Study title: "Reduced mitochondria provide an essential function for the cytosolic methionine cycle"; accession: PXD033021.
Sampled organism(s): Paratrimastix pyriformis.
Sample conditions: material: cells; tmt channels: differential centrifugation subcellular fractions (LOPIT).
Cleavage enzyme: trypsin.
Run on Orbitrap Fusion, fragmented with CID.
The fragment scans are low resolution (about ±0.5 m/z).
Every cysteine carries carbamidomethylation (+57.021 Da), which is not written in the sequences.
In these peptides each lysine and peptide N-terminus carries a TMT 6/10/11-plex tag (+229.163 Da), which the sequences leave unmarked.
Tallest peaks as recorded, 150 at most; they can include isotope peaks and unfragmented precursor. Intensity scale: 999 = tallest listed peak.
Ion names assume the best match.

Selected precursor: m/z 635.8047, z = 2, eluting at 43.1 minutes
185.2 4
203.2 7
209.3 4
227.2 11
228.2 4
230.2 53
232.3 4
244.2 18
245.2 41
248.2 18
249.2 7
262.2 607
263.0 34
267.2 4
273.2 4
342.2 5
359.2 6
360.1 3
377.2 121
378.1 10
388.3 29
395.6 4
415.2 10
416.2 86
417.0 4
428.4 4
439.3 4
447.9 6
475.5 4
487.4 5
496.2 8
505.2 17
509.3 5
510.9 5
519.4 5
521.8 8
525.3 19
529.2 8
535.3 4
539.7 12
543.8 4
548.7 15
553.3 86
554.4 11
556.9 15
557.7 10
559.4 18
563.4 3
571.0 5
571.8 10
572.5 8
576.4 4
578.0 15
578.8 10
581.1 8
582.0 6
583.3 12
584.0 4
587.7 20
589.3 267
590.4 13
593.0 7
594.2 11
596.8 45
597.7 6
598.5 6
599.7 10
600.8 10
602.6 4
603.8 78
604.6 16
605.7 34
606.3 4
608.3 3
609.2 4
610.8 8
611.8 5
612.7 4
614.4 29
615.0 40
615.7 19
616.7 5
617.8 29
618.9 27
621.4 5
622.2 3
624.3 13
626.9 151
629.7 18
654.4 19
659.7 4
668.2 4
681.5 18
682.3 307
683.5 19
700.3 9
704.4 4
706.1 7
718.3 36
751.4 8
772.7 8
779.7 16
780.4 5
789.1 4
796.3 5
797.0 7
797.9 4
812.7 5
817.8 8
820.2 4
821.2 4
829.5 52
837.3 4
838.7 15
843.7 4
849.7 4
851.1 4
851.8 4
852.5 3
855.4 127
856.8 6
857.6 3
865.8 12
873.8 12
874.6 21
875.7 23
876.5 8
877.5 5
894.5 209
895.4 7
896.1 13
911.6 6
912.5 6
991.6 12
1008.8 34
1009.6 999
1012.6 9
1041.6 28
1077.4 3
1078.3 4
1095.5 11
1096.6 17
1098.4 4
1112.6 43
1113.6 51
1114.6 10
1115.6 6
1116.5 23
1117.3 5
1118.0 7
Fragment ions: 262.2 [y2 +SR], 377.2 [y3 +D], 589.3 [y5 +PD], 718.3 [y6 +E], 855.4 [y7 +H], 416.2 [b1 +W], 553.3 [b2 +H], 682.3 [b3 +E], 894.5 [b5 +PD], 1009.6 [b6 +D], 245.2 [y2-NH3], 388.3 [a1], 626.9 [precursor-H2O^2], 378.1 [y3 iso1], 554.4 [b2 iso1], 590.4 [y5 iso1], 895.4 [b5 iso1]
Matches:
1. WHEPDDSR - almost certain, 99%
Molecular formula: C52[13C]4H80N15[15N]O18; Precursor error: +0.6 ppm; Intensity explained: 67%; From protein: Ectonucleoside triphosphate diphosphohydrolase 3 (PAPYR_10223, A0ABQ8U6D5)